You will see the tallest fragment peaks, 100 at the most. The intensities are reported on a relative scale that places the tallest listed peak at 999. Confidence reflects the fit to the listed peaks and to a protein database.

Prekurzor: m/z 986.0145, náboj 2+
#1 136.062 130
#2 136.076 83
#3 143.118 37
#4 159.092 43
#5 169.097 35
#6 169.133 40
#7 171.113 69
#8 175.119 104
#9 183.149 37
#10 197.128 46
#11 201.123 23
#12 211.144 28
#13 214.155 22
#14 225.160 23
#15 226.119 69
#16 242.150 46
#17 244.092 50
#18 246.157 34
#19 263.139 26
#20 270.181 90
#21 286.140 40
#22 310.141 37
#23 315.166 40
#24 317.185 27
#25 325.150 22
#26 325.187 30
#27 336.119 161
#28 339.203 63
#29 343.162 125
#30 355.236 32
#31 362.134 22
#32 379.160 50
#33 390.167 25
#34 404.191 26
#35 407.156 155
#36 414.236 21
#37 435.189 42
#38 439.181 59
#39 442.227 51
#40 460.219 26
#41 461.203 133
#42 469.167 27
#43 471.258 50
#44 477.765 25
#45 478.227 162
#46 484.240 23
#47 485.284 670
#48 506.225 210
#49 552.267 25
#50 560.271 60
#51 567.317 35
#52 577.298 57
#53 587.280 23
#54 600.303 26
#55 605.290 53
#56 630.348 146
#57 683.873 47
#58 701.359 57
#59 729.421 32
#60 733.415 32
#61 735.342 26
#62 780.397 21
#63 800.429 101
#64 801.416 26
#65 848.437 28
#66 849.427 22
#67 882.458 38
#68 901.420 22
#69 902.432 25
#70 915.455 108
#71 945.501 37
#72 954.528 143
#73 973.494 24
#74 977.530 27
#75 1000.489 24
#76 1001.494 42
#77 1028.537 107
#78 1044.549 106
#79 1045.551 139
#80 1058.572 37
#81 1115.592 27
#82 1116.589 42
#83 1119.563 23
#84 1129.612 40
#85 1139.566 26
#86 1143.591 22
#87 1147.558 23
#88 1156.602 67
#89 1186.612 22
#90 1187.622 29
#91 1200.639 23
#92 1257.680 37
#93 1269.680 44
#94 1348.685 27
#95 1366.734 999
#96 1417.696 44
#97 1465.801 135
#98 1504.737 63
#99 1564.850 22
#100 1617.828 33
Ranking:
  YGDAVVPLQLDVTDPAAAR (high)
Mods: none; Elemental formula: C87H139N23O29; Matched intensity: 61%; Cleavages seen: 13 of 18; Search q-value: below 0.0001
Assignments: 175.119 -> y1; 246.157 -> y2; 485.284 -> y5; 701.359 -> y7; 800.429 -> y8; 915.455 -> y9; 1028.537 -> y10; 1156.602 -> y11; 1269.680 -> y12; 1366.734 -> y13; 683.873 -> y13^2; 1465.801 -> y14; 336.119 -> b3; 407.156 -> b4; 506.225 -> b5; 605.290 -> b6; 1139.566 -> y11-NH3; 587.280 -> b6-H2O; 379.160 -> a4; 478.227 -> a5; 577.298 -> a6; 143.118 -> int. AV-CO; 169.097 -> int. PA; 169.133 -> int. VP-CO; 171.113 -> int. AV; 183.149 -> int. PL-CO; 197.128 -> int. VP; 201.123 -> int. VT; 211.144 -> int. PL; 244.092 -> int. GDA; 270.181 -> int. AVV; 286.140 -> int. DAV; 339.203 -> int. PLQ; 343.162 -> int. GDAV; 567.317 -> int. PLQLD; 136.076 -> immonium Y
Further peaks fit a co-eluting peptide: QLLLSC[Carbamidomethyl]GAALC[Carbamidomethyl]NAQLALR (2+), giving 242.150 -> b2; 355.236 -> b3; 1058.572 -> y9; 1129.612 -> y10; 1257.680 -> y12; 1417.696 -> y13; 1504.737 -> y14; 1617.828 -> y15

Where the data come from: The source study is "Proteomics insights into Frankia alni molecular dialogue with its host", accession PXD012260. The sample comes from Frankia alni ACN14a. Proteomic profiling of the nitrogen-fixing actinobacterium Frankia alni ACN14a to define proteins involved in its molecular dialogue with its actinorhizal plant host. Conditions of this sample: strain: ACN14a. The proteins were cleaved with trypsin. Measurements were performed with Q Exactive as the instrument.